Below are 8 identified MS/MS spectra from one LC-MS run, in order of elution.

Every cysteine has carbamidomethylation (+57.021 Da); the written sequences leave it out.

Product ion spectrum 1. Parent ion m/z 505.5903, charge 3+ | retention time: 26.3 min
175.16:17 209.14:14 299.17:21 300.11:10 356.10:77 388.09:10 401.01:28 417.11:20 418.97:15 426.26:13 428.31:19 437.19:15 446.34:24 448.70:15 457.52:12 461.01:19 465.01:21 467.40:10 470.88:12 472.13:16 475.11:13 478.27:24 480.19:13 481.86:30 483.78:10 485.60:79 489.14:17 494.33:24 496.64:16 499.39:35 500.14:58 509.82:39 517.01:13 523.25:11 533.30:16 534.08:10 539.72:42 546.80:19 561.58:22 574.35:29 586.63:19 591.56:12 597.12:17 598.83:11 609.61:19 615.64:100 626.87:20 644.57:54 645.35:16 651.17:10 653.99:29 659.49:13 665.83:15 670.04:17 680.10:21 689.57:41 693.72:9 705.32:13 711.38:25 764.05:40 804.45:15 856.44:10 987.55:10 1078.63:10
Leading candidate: HANNPGNVHKAAER
P(correct): 0.99
Runners-up: nothing close
Modifications: none
Mass error: -0.5 ppm
Matched intensity: 27%
Peak identities: 175.16 = y1, 446.34 = y4, 574.35 = y5, 711.38 = y6, 356.10 = y6 2+, 1078.63 = y10, 539.72 = y10 2+, 597.12 = y11 2+, 653.99 = y12 2+, 689.57 = y13 2+, 209.14 = b2, 437.19 = b4, 705.32 = b7, 804.45 = b8, 428.31 = y4-H2O

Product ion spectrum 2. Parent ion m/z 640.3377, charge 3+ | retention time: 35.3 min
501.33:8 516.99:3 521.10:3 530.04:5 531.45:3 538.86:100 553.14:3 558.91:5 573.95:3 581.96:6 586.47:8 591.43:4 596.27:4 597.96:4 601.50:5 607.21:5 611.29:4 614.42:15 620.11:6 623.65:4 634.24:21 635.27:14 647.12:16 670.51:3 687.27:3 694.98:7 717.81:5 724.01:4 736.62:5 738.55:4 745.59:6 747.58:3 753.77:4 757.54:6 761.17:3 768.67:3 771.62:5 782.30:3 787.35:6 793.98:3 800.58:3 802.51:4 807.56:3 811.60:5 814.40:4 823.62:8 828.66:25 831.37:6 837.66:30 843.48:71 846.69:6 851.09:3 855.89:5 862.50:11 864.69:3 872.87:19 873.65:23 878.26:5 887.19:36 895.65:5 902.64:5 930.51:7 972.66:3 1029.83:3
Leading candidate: NISERKDYRPETPSVK
P(correct): 0.99
Runners-up: nothing close
Modifications: none
Mass error: +0.2 ppm
Matched intensity: 44%
Peak identities: 531.45 = y5, 757.54 = y7, 538.86 = y9 2+, 843.48 = b7, 887.19 = b15 2+, 828.66 = b14-H2O 2+, 837.66 = b14 2+ or y14-H2O 2+

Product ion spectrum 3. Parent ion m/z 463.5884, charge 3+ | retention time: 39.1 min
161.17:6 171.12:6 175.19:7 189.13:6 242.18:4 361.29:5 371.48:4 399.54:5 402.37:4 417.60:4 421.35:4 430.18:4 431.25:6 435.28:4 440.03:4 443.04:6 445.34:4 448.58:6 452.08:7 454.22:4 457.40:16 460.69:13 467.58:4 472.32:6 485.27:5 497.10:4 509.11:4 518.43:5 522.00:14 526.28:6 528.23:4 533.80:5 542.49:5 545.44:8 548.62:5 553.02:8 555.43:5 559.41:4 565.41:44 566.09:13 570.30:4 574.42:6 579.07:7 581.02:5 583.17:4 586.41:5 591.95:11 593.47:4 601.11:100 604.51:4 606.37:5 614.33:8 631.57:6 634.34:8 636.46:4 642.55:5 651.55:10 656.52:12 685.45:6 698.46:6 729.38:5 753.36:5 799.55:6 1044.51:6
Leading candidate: STASSRTPEAIIR
P(correct): 0.99
Runners-up: nothing close
Modifications: none
Mass error: +1.0 ppm
Matched intensity: 43%
Peak identities: 175.19 = y1, 472.32 = y4, 698.46 = y6, 799.55 = y7, 522.00 = y9 2+, 565.41 = y10 2+, 601.11 = y11 2+, 651.55 = y12 2+, 189.13 = b2, 591.95 = y11-H2O 2+, 171.12 = b2-H2O, 242.18 = b3-H2O, 161.17 = a2

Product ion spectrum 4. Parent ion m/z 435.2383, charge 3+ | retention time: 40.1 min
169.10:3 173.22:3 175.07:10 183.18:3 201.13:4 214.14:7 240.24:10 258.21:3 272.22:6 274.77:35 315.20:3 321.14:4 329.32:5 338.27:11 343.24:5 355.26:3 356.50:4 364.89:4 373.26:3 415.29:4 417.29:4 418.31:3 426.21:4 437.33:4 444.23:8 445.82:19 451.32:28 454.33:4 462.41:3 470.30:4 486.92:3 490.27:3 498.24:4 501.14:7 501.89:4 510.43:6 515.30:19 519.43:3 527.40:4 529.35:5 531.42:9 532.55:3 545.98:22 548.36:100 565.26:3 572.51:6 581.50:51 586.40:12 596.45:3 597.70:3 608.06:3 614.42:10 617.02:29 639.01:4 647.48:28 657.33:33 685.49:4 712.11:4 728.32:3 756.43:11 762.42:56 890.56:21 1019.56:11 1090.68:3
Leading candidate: AAAAEKDVPLYR
P(correct): 0.99
Runners-up: nothing close
Modifications: none
Mass error: -0.1 ppm
Matched intensity: 72%
Peak identities: 175.07 = y1, 338.27 = y2, 451.32 = y3, 548.36 = y4, 274.77 = y4 2+, 647.48 = y5, 762.42 = y6, 890.56 = y7, 445.82 = y7 2+, 1019.56 = y8, 510.43 = y8 2+, 1090.68 = y9, 545.98 = y9 2+, 581.50 = y10 2+, 617.02 = y11 2+, 214.14 = b3, 657.33 = b7, 329.32 = b7 2+, 756.43 = b8, 321.14 = y2-NH3, 531.42 = y4-NH3, 532.55 = y4-NH3 isotope

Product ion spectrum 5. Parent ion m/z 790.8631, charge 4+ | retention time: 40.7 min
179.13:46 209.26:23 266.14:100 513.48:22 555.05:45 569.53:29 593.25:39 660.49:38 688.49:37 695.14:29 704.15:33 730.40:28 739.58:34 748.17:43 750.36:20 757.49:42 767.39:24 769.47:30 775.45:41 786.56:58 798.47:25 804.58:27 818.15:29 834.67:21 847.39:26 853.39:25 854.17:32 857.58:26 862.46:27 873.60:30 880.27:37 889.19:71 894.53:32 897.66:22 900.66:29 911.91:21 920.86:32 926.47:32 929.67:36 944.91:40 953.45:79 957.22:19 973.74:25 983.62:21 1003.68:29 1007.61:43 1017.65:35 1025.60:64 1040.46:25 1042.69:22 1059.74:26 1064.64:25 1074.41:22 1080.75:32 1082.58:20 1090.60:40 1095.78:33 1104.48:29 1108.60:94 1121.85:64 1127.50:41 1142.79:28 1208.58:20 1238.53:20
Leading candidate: AHADTRIELTPNSANNAEQSSPKSM[Oxidation]EVSC
P(correct): 0.99
Runners-up: nothing close
Modifications: oxidation on M25
Mass error: +1.1 ppm
Matched intensity: 47%
Peak identities: 179.13 = y1, 266.14 = y2, 953.45 = y8, 1040.46 = y9, 1127.50 = y10, 209.26 = b2, 894.53 = b8, 1007.61 = b9, 1108.60 = b10, 555.05 = b10 2+, 660.49 = b12 2+, 704.15 = b13 2+, 739.58 = b14 2+, 853.39 = b16 2+, 569.53 = b16 3+, 593.25 = b17 3+, 1017.65 = b19 2+, 1104.48 = b21 2+, 769.47 = b22 3+, 1238.53 = y11-NH3, 1090.60 = b10-H2O, 730.40 = b14-H2O 2+, 889.19 = b17 2+ or y24 3+, 1208.58 = b23-NH3 2+ or b23-H2O 2+, 786.56 = p-H2O 4+

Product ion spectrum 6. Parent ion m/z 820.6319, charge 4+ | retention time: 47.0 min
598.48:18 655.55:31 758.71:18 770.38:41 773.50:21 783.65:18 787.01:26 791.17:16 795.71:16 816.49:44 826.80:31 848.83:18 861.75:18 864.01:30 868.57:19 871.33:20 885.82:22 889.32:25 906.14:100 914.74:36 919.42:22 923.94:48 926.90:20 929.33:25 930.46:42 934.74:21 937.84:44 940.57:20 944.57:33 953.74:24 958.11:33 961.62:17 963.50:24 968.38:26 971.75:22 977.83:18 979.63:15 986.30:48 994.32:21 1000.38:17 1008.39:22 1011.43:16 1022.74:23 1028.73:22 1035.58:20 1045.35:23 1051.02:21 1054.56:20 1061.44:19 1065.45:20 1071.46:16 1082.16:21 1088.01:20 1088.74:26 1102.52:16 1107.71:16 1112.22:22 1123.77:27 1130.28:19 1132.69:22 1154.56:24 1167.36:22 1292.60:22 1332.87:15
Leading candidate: QSCSQERPQNLVHPNVICDSCDGPVVGAR
P(correct): 0.90
Runners-up: nothing close
Modifications: only the fixed ones
Mass error: +0.2 ppm
Matched intensity: 18%
Peak identities: 598.48 = y6, 655.55 = y7, 770.38 = y8, 930.46 = y9, 1132.69 = y11, 1292.60 = y12, 926.90 = y17 2+, 937.84 = b16 2+, 816.49 = p-H2O 4+

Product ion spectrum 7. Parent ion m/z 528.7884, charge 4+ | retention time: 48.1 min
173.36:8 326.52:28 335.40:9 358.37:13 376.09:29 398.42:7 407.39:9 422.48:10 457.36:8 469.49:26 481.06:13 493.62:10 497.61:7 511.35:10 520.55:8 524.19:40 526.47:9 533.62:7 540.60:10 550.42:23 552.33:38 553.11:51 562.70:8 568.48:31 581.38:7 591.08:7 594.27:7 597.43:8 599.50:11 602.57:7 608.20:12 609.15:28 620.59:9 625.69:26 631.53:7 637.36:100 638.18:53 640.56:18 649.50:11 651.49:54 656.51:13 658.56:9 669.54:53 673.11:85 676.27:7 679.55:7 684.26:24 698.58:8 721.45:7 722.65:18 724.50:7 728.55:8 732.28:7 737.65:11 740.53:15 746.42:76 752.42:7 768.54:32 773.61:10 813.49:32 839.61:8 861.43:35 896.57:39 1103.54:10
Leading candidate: RAGIAVTVAGLGGKDPVQCSR
P(correct): 0.99
Runners-up: nothing close
Modifications: only the fixed ones
Mass error: -1.2 ppm
Matched intensity: 57%
Peak identities: 649.50 = y5, 746.42 = y6, 861.43 = y7, 1103.54 = y10, 552.33 = y10 2+, 609.15 = y11 2+, 637.36 = y12 2+, 673.11 = y13 2+, 722.65 = y14 2+, 398.42 = b4, 469.49 = b5, 568.48 = b6, 669.54 = b7, 335.40 = b7 2+, 768.54 = b8, 839.61 = b9, 896.57 = b10, 562.70 = b13 2+, 684.26 = b15 2+, 631.53 = y5-H2O, 728.55 = y6-H2O, 651.49 = b7-H2O, 740.53 = a8, 550.42 = y4 or b6-H2O

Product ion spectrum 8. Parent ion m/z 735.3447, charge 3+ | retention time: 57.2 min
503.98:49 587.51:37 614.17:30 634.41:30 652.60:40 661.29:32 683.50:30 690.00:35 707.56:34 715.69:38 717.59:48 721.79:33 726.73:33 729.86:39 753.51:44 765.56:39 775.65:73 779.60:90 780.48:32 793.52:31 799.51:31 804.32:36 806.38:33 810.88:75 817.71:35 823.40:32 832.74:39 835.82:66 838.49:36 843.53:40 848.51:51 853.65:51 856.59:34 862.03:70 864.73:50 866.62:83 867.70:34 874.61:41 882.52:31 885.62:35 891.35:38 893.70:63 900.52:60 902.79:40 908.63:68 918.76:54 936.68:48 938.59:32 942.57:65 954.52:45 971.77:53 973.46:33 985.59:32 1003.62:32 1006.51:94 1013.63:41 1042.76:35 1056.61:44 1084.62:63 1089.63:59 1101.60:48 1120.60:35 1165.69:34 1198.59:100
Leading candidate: SRGFGFITFANPENASDAM[Oxidation]R
P(correct): 0.90
Runners-up: nothing close
Modifications: oxidation on M19
Mass error: +0.3 ppm
Matched intensity: 17%
Peak identities: 1006.51 = y9, 1120.60 = y10, 765.56 = b7, 866.62 = b8, 1013.63 = b9, 1084.62 = b10, 1198.59 = b11, 867.70 = b8 isotope

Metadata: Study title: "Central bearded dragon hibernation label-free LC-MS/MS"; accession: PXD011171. The sample comes from Pogona vitticeps. Proteins were subjected to digestion with trypsin. The mass spectrometer was Orbitrap Fusion Lumos. Fragment tolerance: 0.5 m/z.